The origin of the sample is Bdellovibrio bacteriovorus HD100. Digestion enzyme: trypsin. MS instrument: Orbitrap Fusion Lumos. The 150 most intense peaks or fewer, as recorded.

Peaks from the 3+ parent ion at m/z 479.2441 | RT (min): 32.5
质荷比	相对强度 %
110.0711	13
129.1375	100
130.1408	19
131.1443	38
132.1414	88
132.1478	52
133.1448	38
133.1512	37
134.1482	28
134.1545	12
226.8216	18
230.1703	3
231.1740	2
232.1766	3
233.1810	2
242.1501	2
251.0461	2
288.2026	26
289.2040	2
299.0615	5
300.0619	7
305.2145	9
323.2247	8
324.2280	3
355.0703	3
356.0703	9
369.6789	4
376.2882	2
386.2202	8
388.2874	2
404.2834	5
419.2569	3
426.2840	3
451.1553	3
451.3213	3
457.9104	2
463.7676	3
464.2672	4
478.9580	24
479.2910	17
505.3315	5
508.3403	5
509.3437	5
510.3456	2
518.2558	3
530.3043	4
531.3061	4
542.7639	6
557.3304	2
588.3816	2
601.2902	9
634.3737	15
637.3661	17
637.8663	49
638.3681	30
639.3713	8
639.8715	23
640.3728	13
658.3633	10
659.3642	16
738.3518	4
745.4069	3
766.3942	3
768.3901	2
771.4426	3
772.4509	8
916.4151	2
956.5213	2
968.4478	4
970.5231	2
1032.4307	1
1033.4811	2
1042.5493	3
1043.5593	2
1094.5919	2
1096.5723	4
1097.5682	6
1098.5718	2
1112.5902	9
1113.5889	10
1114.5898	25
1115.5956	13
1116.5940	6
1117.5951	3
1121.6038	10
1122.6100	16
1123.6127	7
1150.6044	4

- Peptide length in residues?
  It has 9 residues.

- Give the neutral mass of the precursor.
  In daltons, 1434.710, from (m/z − 1.00728) × 3.

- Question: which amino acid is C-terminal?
  That is arginine (R).

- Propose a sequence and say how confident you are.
  (tmtpro)-VTEHM(ox)DDIR
Probability correct: 0.99

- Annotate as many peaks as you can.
  Imm-H at 110.0711, reporter at 129.1375, reporter at 130.1408, reporter at 131.1443, reporter at 132.1414, reporter at 132.1478, reporter at 133.1448, reporter at 133.1512, reporter at 134.1482, reporter at 134.1545, y2 at 288.2026, y2 M+1 at 289.2040, intact tag at 305.2145, a1 at 376.2882, b4²⁺ at 386.2202, b1 at 404.2834, precursor-CH4SO³⁺ at 457.9104, b2 at 505.3315, y4 at 518.2558, y5-CH4SO at 601.2902, b3 at 634.3737, y6-CH4SO at 738.3518, b4 at 771.4426, y8-CH4SO at 968.4478, y8 at 1032.4307, b6 at 1033.4811

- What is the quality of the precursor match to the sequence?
  theoretical_mz=479.2439; error=+0.5 ppm.

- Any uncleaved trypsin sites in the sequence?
  No.